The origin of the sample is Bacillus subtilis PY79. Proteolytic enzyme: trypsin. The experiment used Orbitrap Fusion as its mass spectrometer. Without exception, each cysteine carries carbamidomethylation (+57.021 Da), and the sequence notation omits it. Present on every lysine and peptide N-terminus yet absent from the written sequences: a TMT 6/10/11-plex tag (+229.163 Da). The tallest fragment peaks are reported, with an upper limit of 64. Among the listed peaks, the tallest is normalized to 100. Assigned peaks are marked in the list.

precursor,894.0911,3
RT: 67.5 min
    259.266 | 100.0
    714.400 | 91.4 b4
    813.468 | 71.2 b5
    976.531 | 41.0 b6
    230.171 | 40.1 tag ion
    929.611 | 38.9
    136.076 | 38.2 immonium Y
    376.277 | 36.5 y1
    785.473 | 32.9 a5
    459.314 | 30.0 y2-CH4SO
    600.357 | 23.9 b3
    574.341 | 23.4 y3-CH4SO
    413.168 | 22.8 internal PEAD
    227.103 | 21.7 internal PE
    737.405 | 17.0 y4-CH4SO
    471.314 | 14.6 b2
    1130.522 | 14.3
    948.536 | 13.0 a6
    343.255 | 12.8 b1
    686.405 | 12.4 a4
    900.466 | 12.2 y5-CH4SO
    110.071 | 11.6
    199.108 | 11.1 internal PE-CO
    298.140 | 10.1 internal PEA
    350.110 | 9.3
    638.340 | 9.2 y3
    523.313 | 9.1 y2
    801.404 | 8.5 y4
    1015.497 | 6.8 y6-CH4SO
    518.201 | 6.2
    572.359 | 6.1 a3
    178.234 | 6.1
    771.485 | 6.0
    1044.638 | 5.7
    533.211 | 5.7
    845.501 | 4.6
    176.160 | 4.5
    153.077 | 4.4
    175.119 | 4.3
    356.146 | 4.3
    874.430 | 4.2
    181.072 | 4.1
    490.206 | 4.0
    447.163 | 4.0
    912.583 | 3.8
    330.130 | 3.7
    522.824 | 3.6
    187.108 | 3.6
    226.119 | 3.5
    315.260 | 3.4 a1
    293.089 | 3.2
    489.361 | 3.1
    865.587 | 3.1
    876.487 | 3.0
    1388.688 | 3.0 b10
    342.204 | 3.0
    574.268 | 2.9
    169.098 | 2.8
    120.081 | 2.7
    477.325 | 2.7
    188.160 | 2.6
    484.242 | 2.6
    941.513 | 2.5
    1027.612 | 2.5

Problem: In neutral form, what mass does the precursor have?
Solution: It comes to 2679.251 Da, via (m/z − 1.00728) × 3.

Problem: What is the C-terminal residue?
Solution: K, that is, lysine.

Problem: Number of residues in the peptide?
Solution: A total of 18 residues.

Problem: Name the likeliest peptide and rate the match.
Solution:
1. LQENVYPEADVNDYYDM[Oxidation]K	probable

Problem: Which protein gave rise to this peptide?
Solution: SpoIVD-associated factor A (safA, O32062), residues 106 to 123.

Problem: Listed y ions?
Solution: y1, y2, y3 and y4.

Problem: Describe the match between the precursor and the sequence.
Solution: Taking 894.0999 as the calculated m/z, the error equals -9.9 ppm.